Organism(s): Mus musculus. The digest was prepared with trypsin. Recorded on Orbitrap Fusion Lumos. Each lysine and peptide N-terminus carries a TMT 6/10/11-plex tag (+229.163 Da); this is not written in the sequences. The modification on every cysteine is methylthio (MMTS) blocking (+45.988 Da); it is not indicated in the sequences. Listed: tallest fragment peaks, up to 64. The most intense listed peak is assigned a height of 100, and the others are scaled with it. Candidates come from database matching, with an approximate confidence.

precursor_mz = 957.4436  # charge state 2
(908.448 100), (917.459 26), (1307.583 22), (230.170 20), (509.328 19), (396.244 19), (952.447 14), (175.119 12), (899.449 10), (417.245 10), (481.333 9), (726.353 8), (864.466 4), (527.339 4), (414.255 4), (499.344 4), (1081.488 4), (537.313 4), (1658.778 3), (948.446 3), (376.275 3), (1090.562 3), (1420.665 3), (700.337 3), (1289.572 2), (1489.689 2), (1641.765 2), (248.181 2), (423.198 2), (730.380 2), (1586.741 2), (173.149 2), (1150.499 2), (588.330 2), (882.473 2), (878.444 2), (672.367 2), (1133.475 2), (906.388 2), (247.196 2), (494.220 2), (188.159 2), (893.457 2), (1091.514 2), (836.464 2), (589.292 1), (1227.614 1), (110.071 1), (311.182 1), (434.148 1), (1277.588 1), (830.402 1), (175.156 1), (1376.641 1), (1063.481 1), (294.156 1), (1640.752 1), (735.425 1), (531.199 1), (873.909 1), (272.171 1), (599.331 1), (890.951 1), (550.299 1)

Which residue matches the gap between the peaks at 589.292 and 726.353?
The distance between the peaks is 137.061, which fits the residue mass of histidine (H), 137.059.

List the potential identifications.
PS(+79.97)IPEEPEHGDLER
Chance of being right: 0.99

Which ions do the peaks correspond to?
y1 +R at 175.119 | y3 +LE at 417.245 | y5 +GD at 589.292 | y6 +H at 726.353 | y8 +PE at 952.447 | y9 +E at 1081.488 | y11 +PE at 1307.583 | y12 +I at 1420.665 | b2 +PS(+79.97) at 494.220 | y9-18 at 1063.481 | y11-18 at 1289.572 | y13-98 at 1489.689 | b2-98 at 396.244 | b3-98 at 509.328 | b5-98 at 735.425 | b6-98 at 864.466 | b8-98 at 1090.562 | b9-98 at 1227.614 | b11-98^2 at 700.337 | prec-98^2 at 908.448 | prec-18^2 at 948.446 | internal-HGDL at 423.198 | imm H at 110.071 | tag ion at 230.170